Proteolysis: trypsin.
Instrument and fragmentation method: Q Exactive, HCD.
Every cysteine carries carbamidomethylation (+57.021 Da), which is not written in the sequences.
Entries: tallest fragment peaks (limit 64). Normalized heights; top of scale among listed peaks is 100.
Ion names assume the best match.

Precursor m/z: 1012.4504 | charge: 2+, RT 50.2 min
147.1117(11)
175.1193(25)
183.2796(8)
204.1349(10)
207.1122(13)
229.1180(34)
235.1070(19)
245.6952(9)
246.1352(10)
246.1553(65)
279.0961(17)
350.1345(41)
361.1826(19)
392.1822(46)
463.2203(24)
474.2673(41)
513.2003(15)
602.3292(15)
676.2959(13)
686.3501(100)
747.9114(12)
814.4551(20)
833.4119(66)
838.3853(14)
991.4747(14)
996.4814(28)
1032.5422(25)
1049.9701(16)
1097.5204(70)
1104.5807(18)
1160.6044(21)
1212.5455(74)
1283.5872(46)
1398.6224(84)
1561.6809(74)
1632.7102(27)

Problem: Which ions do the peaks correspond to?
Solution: y1 = 175.1193; int YA-CO = 207.1122; b2 = 229.1180; int YA = 235.1070; y2 = 246.1553; int DY = 279.0961; int DYA = 350.1345; y3 = 361.1826; b3 = 392.1822; b4 = 463.2203; y4 = 474.2673; int DYAY = 513.2003; y6 = 686.3501; y7 = 833.4119; y8 = 996.4814; y9 = 1097.5204; y10 = 1212.5455; y11 = 1283.5872; y12 = 1398.6224; y13 = 1561.6809; y14 = 1632.7102

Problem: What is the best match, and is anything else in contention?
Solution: LDYAYDADTYFPDLDAR, near certain, 99%

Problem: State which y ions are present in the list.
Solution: y1, y2, y3, y4, y6, y7, y8, y9, y10, y11, y12, y13 and y14.

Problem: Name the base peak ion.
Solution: m/z 686.3501 is assigned as y6, that is, the last 6 residues (PDLDAR), charge 1+.

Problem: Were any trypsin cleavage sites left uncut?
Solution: No missed cleavages.